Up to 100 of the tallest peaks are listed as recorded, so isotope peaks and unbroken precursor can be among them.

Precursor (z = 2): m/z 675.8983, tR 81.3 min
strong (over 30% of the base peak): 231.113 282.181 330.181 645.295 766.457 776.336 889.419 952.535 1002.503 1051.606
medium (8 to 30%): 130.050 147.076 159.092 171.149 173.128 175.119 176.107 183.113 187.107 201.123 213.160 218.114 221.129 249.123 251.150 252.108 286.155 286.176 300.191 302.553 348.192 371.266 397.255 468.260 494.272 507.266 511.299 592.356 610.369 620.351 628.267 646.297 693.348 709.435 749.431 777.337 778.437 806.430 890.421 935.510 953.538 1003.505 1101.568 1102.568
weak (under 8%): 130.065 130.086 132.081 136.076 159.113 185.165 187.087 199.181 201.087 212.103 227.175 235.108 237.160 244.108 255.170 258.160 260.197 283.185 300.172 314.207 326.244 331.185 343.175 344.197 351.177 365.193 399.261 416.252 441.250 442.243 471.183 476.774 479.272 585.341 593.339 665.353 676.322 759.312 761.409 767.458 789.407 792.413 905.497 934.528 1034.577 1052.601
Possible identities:
- LSVVWGVVNHLK | very strong
Mods: none
Chemical formula: C64H103N17O15
Theoretical neutral mass: 1349.7820 Da
Precursor mass error: +0.1 ppm
Intensity explained: 47%
Precursor neutral mass: 1349.782 Da
Residues whose order the peaks leave open: L1-S2, L11-K12
Fragment assignments:
y1-NH3 130.086
W immonium 159.092
internal-SV-CO 159.113
a2 173.128
b2-H2O 183.113
internal-SV 187.107
b2 201.123
internal-WG 244.108
internal-HL 251.150
internal-NH 252.108
internal-VW-CO 258.160
y2 260.197
b3-H2O 282.181
b3-H2O isotope 283.185
internal-VW 286.155
internal-SVV 286.176
b3 300.191
internal-VWG 343.175
internal-VNH 351.177
internal-NHL 365.193
a4 371.266
y3 397.255
b4 399.261
internal-VVWG 442.243
y8-NH3^2 468.260
y8^2 476.774
y4-NH3 494.272
y4 511.299
b5 585.341
y5-NH3 593.339
y5 610.369
y6 709.435
y7-NH3 749.431
y7 766.457
y7 isotope 767.458
y8-NH3 935.510
y8 952.535
y8 isotope 953.538
y9-NH3 1034.577
y9 1051.606
y9 isotope 1052.601
Likely co-fragmented peptide: FTVLLMPNGSDR, 2+, precursor 675.35. Ions: y1 175.119, b2 249.123, b3 348.192, y6 645.295, y7 776.336, y8 889.419, y9 1002.503, y10 1101.568

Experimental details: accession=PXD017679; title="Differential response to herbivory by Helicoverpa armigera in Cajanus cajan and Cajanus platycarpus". Sample from Cajanus cajan. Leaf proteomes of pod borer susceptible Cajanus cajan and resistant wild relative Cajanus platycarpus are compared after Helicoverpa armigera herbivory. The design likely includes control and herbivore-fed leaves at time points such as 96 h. Recorded for this sample: material: leaf. The digest was prepared with trypsin. For these measurements the instrument was Q Exactive HF.